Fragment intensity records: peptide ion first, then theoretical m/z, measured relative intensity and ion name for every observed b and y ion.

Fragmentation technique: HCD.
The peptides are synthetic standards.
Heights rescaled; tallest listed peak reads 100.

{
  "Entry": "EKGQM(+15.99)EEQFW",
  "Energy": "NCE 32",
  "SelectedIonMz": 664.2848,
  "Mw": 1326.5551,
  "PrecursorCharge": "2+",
  "mz_values": [205.097,258.145,315.166,352.166,360.155,424.676,443.225,488.706,562.240,590.260,609.267,719.303,848.345,976.404,1070.425,1123.472],
  "intensity_values": [100,2,2,61,2,3,6,3,3,7,2,14,18,33,2,11],
  "label": ["y1","b2","b3","y2","b6^2","b7^2","b4","b8^2","b9^2","b5","y4","b6","b7","b8","y8","b9"]
}

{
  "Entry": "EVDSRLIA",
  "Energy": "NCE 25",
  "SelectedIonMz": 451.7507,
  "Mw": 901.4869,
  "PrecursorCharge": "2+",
  "mz_values": [203.139,229.118,337.695,350.685,387.229,407.227,472.324,559.356,587.278,674.383,700.362,773.452,813.446],
  "intensity_values": [9,10,2,3,1,1,4,19,2,100,15,3,3],
  "label": ["y2","b2","y6^2","b6^2","y7^2","b7^2","y4","y5","b5","y6","b6","y7","b7"]
}

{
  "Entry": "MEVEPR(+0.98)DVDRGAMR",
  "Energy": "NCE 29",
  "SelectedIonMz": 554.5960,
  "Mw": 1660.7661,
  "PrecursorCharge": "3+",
  "mz_values": [175.119,261.090,360.159,402.711,434.218,460.224,489.201,538.767,587.293,590.319,643.296,651.815,701.349,765.870],
  "intensity_values": [1,48,10,8,1,5,3,2,82,5,15,41,100,31],
  "label": ["y1","b2","b3","y7^2","y4","y8^2","b4","y9^2","y10^2","y5","b11^2","y11^2","y12^2","y13^2"]
}

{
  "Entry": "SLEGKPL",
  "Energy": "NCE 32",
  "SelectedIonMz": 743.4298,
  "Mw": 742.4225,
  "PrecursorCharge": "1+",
  "mz_values": [201.123,229.155,330.166,357.250,387.187,414.271,515.282,543.314,612.335],
  "intensity_values": [100,54,45,10,34,12,34,9,16],
  "label": ["b2","y2","b3","y3","b4","y4","b5","y5","b6"]
}

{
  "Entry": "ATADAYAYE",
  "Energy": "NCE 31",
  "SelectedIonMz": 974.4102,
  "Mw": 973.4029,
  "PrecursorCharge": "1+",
  "mz_values": [173.092,244.129,311.124,359.156,382.161,430.193,593.257,664.294],
  "intensity_values": [44,19,90,100,14,86,60,28],
  "label": ["b2","b3","y2","b4","y3","b5","b6","b7"]
}

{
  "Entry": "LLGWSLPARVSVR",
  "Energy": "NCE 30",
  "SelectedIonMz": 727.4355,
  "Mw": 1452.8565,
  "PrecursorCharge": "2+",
  "mz_values": [175.119,227.175,274.187,284.197,361.219,392.743,449.285,460.288,470.276,492.801,557.308,585.841,614.352,670.392,670.893,767.445,784.479,897.563,984.595,994.583,1227.696,1279.752],
  "intensity_values": [100,26,9,24,3,11,5,5,10,5,10,9,32,14,23,100,21,3,10,3,4,28],
  "label": ["y1","b2","y2","b3","y3","y7^2","y8^2","y4","b4","y9^2","b5","y10^2","y11^2","b6","y12^2","b7","y7","y8","y9","b9","y11","b12"]
}

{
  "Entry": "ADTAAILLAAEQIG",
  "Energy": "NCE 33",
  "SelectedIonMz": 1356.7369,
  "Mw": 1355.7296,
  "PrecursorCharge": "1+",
  "mz_values": [288.119,359.156,430.193,543.277,656.361,769.445,840.483],
  "intensity_values": [16,31,61,100,73,34,21],
  "label": ["b3","b4","b5","b6","b7","b8","b9"]
}

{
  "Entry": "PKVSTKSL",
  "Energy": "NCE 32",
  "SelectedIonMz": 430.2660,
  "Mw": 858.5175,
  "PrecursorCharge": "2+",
  "mz_values": [132.102,219.134,226.155,321.203,325.223,347.229,364.719,381.740,412.255,448.277,513.303,535.309,634.377,641.398,728.430,762.472],
  "intensity_values": [51,77,100,18,56,33,23,38,8,21,12,56,85,20,12,51],
  "label": ["y1","y2","b2","b6^2","b3","y3","b7^2","y7^2","b4","y4","b5","y5","y6","b6","b7","y7"]
}

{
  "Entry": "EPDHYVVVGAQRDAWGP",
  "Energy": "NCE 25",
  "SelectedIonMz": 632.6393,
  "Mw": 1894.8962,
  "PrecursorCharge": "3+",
  "mz_values": [116.071,173.092,359.171,479.230,498.743,528.765,642.252,676.341,701.337,733.855,741.320,769.373,829.395,840.389,862.413,890.924,900.432,939.457,957.454,1056.522],
  "intensity_values": [62,100,7,2,4,4,4,2,7,4,9,40,9,20,56,53,7,9,24,7],
  "label": ["y1","y2","y3","y9^2","b9^2","y10^2","b5","b12^2","y6","b13^2","b6","b14^2","y7","b7","b15^2","b16^2","y8","b8","y9","y10"]
}